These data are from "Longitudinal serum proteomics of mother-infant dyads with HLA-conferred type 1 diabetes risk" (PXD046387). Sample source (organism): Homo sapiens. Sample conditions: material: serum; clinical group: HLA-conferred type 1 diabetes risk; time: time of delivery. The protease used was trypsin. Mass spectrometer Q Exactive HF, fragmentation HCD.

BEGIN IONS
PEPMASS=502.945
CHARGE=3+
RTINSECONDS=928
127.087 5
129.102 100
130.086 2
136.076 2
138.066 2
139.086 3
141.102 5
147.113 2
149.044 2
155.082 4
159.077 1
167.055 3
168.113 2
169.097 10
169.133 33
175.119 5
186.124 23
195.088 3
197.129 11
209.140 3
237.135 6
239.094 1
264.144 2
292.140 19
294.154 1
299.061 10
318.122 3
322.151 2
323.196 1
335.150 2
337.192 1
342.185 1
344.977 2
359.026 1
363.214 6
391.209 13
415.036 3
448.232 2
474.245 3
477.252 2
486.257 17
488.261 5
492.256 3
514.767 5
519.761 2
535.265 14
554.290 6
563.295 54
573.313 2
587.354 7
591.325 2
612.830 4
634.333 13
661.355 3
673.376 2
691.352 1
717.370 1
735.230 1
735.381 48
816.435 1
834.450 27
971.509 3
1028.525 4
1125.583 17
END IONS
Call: GKPVPGHVTVSIC(+57.02)R [99%]
PTMs: carbamidomethylation on C13
Formula: C65H111N21O18S
Calculated monoisotopic mass: 1505.8137 Da
Intensity explained: 69%
Bond coverage: 12 of 13
Organism: Homo sapiens
Neutral mass: 1505.813 Da
Fragment matches: {"int PG-CO": 127.09, "int PG": 155.08, "b2-H2O": 168.11, "b2-NH3": 169.10, "int PV-CO": 169.13, "y1": 175.12, "b2": 186.12, "int GH": 195.09, "int PV": 197.13, "int HV-CO": 209.14, "int HV": 237.14, "int PGH": 292.14, "int GHV": 294.15, "y2-NH3": 318.12, "y2": 335.15, "b7^2": 337.19, "int VPGH": 391.21, "y3": 448.23, "y8-H2O^2": 477.25, "y8^2": 486.26, "int PVPGH": 488.26, "int PGHVT": 492.26, "y9^2": 514.77, "y4": 535.27, "y10-H2O^2": 554.29, "y10^2": 563.30, "int PGHVTV": 591.33, "y11^2": 612.83, "y5": 634.33, "y12^2": 661.36, "b7": 673.38, "y6-H2O": 717.37, "y6": 735.38, "y7-H2O": 816.44, "y7": 834.45, "y8": 971.51, "y9": 1028.53, "y10": 1125.58}